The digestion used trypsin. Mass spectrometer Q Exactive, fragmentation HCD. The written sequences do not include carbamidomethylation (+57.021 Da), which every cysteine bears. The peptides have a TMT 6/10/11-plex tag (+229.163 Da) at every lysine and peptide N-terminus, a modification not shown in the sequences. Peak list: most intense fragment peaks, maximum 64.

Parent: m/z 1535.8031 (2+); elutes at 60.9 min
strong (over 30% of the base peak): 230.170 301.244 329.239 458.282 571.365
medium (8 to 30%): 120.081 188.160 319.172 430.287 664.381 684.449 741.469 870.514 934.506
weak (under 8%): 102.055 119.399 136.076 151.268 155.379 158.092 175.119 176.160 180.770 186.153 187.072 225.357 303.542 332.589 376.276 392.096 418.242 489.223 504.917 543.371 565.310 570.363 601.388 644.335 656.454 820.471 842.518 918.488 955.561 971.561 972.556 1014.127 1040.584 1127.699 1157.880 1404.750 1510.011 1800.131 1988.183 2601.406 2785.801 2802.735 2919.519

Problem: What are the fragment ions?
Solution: 175.119 [y1 +R]; 319.172 [y3 +GS]; 418.242 [y4 +V]; 565.310 [y5 +F]; 664.381 [y6 +V]; 820.471 [y8 +GV]; 934.506 [y9 +N]; 329.239 [b1 +V]; 458.282 [b2 +E]; 571.365 [b3 +L]; 684.449 [b4 +L]; 741.469 [b5 +G]; 870.514 [b6 +E]; 971.561 [b7 +T]; 158.092 [y1-17]; 1040.584 [b8-18]; 301.244 [a1]; 430.287 [a2]; 543.371 [a3]; 656.454 [a4]; 842.518 [a6]; 187.072 [int. GE]; 102.055 [imm. E]; 120.081 [imm. F]; 136.076 [imm. Y]; 230.170 [cleaved tag]; 972.556 [b7 13C]

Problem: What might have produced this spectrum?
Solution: VELLGETSIAECLTYLDNGVVFVGSR
Chance of being right: 99%

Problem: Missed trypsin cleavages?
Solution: No, none.

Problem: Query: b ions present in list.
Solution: b1, b2, b3, b4, b5, b6 and b7.